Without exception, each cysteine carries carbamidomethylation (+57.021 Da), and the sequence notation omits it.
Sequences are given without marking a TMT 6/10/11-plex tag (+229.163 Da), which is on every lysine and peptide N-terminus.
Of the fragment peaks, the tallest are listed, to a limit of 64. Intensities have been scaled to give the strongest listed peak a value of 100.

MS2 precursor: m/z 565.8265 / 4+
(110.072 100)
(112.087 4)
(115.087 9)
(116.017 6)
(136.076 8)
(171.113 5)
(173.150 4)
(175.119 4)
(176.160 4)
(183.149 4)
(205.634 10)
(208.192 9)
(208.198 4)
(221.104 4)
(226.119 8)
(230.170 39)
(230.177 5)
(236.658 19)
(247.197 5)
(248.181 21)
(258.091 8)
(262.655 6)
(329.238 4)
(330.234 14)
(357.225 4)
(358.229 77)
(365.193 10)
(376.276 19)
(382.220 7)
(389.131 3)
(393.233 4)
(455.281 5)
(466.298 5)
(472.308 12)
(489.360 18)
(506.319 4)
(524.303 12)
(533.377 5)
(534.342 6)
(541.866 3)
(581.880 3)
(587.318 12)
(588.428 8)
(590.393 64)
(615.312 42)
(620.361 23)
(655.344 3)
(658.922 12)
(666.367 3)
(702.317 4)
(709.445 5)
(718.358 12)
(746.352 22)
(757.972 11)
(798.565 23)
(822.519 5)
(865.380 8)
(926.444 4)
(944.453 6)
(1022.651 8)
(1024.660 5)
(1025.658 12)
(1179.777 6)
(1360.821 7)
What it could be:
  QPCMPTHPQRPLVLK 99%
Modifications: only the fixed ones
Matched intensity: 67%
Bond coverage: 12 of 14
Observed mass: 2259.277 Da
Annotated peaks: {"376.276": "y1", "489.360": "y2", "588.428": "y3", "798.565": "y5", "541.866": "y7++", "1179.777": "y8", "590.393": "y8++", "658.922": "y9++", "709.445": "y10++", "757.972": "y11++", "358.229": "b1", "455.281": "b2", "615.312": "b3", "746.352": "b4", "944.453": "b6", "581.880": "y8-NH3++", "926.444": "b6-H2O", "330.234": "a1", "587.318": "a3", "718.358": "a4", "226.119": "int. PQ", "258.091": "int. PC", "382.220": "int. PQR", "389.131": "int. PCM", "110.072": "H immonium", "112.087": "R-NH3 immonium", "230.170": "whole tag"}

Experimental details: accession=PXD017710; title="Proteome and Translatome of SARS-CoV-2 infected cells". Material from Homo sapiens was analysed. Experimental condition: run type: fraction series; material: cells; fraction: 8. Protease: trypsin. Fragment spectra were generated by HCD and measured on Q Exactive HF.